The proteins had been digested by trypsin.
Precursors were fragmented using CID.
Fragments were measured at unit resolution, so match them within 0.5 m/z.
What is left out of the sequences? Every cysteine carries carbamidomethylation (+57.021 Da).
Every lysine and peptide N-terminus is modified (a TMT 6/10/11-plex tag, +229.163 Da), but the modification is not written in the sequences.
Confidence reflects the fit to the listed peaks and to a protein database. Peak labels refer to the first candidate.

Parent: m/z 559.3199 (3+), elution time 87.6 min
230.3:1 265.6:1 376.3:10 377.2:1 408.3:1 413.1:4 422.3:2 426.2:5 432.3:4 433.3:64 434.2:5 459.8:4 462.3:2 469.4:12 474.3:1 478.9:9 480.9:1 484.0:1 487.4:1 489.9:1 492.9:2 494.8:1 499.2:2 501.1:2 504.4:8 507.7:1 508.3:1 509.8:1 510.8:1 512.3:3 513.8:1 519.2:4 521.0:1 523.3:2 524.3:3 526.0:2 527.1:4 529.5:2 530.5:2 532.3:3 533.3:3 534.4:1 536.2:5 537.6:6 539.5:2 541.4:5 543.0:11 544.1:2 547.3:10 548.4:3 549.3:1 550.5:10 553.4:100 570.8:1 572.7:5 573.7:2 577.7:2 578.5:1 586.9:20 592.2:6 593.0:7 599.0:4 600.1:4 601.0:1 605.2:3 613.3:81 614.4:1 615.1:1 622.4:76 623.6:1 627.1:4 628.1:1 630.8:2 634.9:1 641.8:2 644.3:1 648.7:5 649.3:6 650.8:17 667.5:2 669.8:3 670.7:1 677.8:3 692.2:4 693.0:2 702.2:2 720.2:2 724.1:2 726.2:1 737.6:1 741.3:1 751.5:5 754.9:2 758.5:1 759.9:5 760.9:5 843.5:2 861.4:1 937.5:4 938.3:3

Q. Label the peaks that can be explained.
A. p-H2O 3+ at 553.4 | b10-H2O 2+ at 613.3 | b10 2+ at 622.4 | y2 at 433.3 | b9 2+ at 586.9 | b11 2+ at 650.8 | y1 at 376.3 | b7 2+ at 478.9 | y3 at 504.4 | y2 isotope at 434.2 | y1 isotope at 377.2

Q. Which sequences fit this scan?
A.
* APCLTALDTAGK (98%)

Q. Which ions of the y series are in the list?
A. y1, y2 and y3.

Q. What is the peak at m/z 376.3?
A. Ion y1 is the peak at m/z 376.3: the last residue (K), charge 1+.

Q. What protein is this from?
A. Disco-interacting protein 2 homolog A (Dip2a, Q8BWT5), residues 301 to 312.

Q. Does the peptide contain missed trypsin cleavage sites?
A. None present.